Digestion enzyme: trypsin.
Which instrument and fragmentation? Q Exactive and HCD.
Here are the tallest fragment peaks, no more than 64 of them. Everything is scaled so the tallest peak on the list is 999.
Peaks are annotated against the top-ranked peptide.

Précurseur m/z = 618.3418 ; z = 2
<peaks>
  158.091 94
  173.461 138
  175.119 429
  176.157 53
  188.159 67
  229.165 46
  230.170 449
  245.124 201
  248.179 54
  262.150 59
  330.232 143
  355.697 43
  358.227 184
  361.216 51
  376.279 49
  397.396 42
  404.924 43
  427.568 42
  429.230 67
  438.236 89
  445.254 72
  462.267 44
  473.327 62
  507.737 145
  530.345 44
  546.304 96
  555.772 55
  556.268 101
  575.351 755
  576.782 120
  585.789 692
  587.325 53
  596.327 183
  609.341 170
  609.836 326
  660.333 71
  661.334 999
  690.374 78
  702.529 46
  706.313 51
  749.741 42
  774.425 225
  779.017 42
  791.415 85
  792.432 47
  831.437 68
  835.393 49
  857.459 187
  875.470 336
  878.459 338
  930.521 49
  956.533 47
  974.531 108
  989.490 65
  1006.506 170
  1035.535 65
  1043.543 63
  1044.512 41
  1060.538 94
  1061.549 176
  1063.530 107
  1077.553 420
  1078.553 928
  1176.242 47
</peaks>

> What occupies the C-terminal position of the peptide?
Arginine, R.

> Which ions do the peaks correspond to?
158.091 = y1-NH3 | 175.119 = y1 | 230.170 = intact tag | 245.124 = y2-NH3 | 262.150 = y2 | 330.232 = a1 | 358.227 = b1 | 361.216 = y3 | 429.230 = int. DITV | 445.254 = b2 | 462.267 = y4 | 546.304 = b3 | 575.351 = y5 | 609.341 = prec-H2O++ | 609.836 = prec-NH3++ | 661.334 = b4 | 690.374 = y6 | 774.425 = b5 | 791.415 = y7 | 857.459 = b6-H2O | 875.470 = b6 | 878.459 = y8 | 956.533 = b7-H2O | 974.531 = b7 | 1043.543 = b8-H2O | 1061.549 = b8

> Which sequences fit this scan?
{"[TMT6plex]-QSTDITVSR": "99%"}

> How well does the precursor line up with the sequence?
The m/z should be 618.3433 in theory, so the error is -2.4 ppm.

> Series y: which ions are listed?
y1, y2, y3, y4, y5, y6, y7 and y8.